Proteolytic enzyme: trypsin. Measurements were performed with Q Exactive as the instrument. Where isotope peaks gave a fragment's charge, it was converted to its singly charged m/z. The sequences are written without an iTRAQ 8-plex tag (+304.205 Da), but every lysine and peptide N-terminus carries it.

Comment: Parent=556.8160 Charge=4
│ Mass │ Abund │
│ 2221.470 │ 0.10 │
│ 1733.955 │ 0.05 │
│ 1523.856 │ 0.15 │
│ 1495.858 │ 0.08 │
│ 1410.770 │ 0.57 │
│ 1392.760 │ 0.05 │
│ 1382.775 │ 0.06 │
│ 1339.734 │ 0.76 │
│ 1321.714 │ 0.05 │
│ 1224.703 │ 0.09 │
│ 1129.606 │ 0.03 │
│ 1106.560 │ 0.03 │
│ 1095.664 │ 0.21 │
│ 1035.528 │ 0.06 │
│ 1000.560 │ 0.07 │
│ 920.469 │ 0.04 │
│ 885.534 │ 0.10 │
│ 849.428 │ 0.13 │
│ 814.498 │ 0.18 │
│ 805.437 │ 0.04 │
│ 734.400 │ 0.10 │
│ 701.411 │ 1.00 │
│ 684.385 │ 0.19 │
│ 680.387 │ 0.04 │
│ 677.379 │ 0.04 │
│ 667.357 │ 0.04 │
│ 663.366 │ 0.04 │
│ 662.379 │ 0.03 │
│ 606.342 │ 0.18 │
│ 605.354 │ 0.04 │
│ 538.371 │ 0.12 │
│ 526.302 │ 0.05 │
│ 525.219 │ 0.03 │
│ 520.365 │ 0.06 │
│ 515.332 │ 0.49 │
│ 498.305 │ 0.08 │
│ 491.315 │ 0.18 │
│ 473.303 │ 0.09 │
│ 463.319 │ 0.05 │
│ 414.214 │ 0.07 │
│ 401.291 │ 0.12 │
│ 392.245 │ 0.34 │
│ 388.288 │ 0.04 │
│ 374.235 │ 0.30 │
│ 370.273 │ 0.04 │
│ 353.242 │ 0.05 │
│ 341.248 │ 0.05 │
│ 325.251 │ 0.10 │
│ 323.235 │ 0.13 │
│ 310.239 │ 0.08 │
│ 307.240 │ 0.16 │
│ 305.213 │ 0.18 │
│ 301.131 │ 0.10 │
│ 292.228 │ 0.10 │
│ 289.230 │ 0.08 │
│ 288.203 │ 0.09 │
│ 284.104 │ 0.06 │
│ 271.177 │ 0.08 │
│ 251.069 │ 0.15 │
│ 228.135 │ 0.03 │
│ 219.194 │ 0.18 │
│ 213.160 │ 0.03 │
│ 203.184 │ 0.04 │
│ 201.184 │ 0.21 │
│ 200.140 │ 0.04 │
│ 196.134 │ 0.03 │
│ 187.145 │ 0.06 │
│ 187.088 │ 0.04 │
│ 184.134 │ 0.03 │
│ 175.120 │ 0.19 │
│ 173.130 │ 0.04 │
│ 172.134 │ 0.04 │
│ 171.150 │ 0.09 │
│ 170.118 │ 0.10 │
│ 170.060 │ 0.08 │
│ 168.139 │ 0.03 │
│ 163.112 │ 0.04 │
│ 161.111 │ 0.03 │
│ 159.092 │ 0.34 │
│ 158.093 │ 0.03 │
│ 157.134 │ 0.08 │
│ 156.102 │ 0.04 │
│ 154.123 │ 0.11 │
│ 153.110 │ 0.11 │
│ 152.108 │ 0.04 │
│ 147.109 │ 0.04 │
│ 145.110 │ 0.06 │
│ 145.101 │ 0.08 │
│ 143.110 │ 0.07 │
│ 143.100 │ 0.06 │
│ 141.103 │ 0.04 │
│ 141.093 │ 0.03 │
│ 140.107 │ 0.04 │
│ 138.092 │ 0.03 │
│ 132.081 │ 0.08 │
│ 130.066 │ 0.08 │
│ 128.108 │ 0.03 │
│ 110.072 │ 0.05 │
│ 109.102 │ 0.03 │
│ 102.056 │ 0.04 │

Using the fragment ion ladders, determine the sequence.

The precursor at m/z 556.8160, charge 4+, has a neutral mass of 2223.235 Da.

Series: y; read from: C-terminus; start: water plus a proton (19.018):
y1 175.120: +156.102 = R
y2 288.203: +113.083 = L/I
y3 401.291: +113.088 = L/I
y4 515.332: +114.041 = N
y5 701.411: +186.079 = W
y6 814.498: +113.087 = L/I
y7 885.534: +71.036 = A
y8 1000.560: +115.026 = D
y9 1129.606: +129.046 = E
y ion 1733.955: +604.349 = a gap of unknown composition
Between the last y ion and the whole peptide (MH+): 490.29 = possibly W, or A + D, or E + G, or S + V, after taking off the terminal +304.21

b fragments, read from the N-terminus, starting with one proton (1.007):
b1 392.245: +391.238 = S with the terminal +304.21
b2 491.315: +99.070 = V
b3 606.342: +115.027 = tentatively D
b4 663.366: +57.024 = G
b5 1095.664: +432.298 = K(+304.21)
b6 1224.703: +129.039 = E
b7 1339.734: +115.031 = D
b8 1410.770: +71.036 = A
b9 1523.856: +113.086 = L/I

The steps fix SV[115.027]GKEDALWNLLR, where a mass stands for residues that they leave open. Any L could be I.

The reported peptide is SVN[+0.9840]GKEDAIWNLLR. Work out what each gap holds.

Gap 115.027 -> N[+0.9840] (115.027)
Peptide mass: 2223.247 Da (calculated).

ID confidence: 0.98
Explained peaks:
175.120 → y1
288.203 → y2
401.291 → y3
515.332 → y4
701.411 → y5
814.498 → y6
885.534 → y7
1000.560 → y8
1129.606 → y9
1733.955 → y12
392.245 → b1
491.315 → b2
606.342 → b3
663.366 → b4
1095.664 → b5
1224.703 → b6
1339.734 → b7
1410.770 → b8
1523.856 → b9
158.093 → y1-NH3
271.177 → y2-NH3
498.305 → y4-NH3
684.385 → y5-NH3
473.303 → b2-H2O
1321.714 → b7-H2O
1392.760 → b8-H2O
463.319 → a2
1382.775 → a8
1495.858 → a9
200.140 → internal-NL-CO
228.135 → internal-NL
301.131 → internal-WN
414.214 → internal-IWN
605.354 → internal-N[+0.9840]GK
677.379 → internal-KED
734.400 → internal-N[+0.9840]GKE
102.056 → imm E
159.092 → imm W
305.213 → cleaved tag